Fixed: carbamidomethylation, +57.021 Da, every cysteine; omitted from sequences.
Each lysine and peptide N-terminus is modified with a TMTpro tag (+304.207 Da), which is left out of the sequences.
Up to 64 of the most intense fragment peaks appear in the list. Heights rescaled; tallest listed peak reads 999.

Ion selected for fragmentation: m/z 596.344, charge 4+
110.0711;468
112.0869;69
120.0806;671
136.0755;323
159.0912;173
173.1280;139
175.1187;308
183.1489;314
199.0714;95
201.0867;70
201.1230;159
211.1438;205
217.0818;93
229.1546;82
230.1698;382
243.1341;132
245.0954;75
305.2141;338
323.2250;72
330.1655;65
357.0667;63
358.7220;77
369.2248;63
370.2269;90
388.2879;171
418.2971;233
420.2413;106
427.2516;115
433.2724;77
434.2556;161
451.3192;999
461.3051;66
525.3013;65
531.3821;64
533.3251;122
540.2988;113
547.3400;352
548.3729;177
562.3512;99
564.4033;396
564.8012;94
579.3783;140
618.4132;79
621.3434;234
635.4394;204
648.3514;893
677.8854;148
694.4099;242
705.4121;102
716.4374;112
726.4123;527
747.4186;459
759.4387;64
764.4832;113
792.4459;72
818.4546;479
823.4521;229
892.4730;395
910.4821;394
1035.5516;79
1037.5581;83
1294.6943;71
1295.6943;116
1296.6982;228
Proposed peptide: DLDVALPIIENYKDR, probability 99%
PTMs: only the fixed ones | Molecular formula: C95[13C]14H178N22[15N]4O32 | Calculated monoisotopic mass: 2381.3452 Da | Explained intensity: 32% | Bonds covered: 10 of 14 | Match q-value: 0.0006 | Organism: Homo sapiens | Order taken from the database: E10-D14
Annotated peaks:
imm(R-NH3): 112.0869
imm(Y): 136.0755
y1: 175.1187
intact tag: 305.2141
b1: 420.2413
y4-H2O++: 434.2556
b2: 533.3251
y6++: 564.8012
y7++: 621.3434
b3: 648.3514
y8++: 677.8854
y9++: 726.4123
b4: 747.4186
b5: 818.4546
Apparently also in the isolation window: LEFESLEALK [z=3] - y1 451.3192, b2 547.3400, y2 564.4033, y3 635.4394, b3 694.4099, y4 764.4832, b4 823.4521, b5 910.4821

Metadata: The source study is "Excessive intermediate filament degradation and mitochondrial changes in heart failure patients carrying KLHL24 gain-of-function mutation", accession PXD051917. The sample was obtained from Homo sapiens. Digestion protease: trypsin. Instrument: Orbitrap Exploris 480, HCD.